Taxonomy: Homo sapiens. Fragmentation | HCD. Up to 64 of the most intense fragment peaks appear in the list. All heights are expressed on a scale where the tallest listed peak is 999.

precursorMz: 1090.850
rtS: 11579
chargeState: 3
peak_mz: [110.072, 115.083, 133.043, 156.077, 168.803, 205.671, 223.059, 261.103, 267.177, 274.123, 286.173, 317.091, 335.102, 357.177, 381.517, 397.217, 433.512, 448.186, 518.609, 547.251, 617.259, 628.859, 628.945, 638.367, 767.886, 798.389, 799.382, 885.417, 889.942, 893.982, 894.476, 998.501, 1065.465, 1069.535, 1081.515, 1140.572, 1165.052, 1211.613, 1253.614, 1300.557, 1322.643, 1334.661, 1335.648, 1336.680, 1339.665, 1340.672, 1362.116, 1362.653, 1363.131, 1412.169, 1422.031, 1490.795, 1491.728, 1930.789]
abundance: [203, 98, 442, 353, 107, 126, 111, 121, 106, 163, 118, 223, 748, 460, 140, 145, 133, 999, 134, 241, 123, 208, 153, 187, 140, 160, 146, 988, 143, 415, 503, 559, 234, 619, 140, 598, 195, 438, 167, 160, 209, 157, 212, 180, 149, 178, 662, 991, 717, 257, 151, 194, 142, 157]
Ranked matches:
1. SSC(+57.02)LVGC(+57.02)AITQDHSDSLVQAAAISC(+57.02)LQQLH as its M+1 isotope: 0.80
2. SSC(+57.02)LVGC(+57.02)AITQ(+0.98)DHSDSLVQAAAISC(+57.02)LQQLH: 0.05
From protein: HEAT repeat-containing protein 5B (HEATR5B, Q9P2D3)
Organism: Homo sapiens
Neutral mass: 3269.528 Da (M+1 peak)
Identified fragments for the first candidate: [(110.072, "Imm-H"), (133.043, "Imm-C(cam)"), (156.077, "y1"), (286.173, "int. AIT"), (317.091, "b3-H2O"), (335.102, "b3"), (397.217, "y3"), (448.186, "b4"), (547.251, "b5"), (638.367, "y5"), (798.389, "y6"), (885.417, "y7"), (998.501, "y8"), (1065.465, "b20++"), (1069.535, "y9"), (1140.572, "y10"), (1211.613, "y11"), (1253.614, "y23++"), (1322.643, "y12-NH3"), (1339.665, "y12"), (1340.672, "y12 isotope"), (1362.116, "y25++")]